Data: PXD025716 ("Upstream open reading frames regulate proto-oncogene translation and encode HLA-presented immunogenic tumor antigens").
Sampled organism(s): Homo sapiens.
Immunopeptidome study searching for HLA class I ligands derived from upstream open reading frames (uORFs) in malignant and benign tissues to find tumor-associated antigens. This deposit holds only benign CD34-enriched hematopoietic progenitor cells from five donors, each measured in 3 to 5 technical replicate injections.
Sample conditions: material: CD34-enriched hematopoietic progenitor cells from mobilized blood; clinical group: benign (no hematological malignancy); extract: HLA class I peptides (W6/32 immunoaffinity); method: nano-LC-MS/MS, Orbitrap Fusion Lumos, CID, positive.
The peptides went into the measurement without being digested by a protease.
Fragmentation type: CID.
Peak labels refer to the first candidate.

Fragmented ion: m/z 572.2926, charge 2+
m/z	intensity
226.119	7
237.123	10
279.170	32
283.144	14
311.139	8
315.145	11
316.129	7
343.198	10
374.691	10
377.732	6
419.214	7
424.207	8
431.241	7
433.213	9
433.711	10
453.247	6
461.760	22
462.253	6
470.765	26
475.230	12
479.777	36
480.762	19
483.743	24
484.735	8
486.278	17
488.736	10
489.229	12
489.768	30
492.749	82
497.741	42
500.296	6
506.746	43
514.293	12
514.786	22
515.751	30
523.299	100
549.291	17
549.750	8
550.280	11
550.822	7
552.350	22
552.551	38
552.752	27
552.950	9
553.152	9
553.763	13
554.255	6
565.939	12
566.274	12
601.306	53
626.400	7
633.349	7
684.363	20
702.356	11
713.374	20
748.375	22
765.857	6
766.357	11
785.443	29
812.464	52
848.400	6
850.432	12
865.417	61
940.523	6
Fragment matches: y2 = 279.170, b4 = 486.278, b5 = 601.306, b6 = 702.356, b7 = 865.417, b7 2+ = 433.213, b8 2+ = 506.746, b7-H2O 2+ = 424.207, b8-H2O 2+ = 497.741, b7 2+ 13C = 433.711
Putative peptide: SRNKDTYFL
Certainty: 99%
Other possibilities: -
Modified residues: none | Elemental formula: C51H78N14O16 | Monoisotopic mass: 1142.5720 Da | Mass error: -1.2 ppm | Intensity explained: 23% | Bonds covered: 5 of 8 | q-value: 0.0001 | Protein match: Nuclear protein localization protein 4 homolog (NPLOC4, Q8TAT6) | Residues: 328-336 | Species: Homo sapiens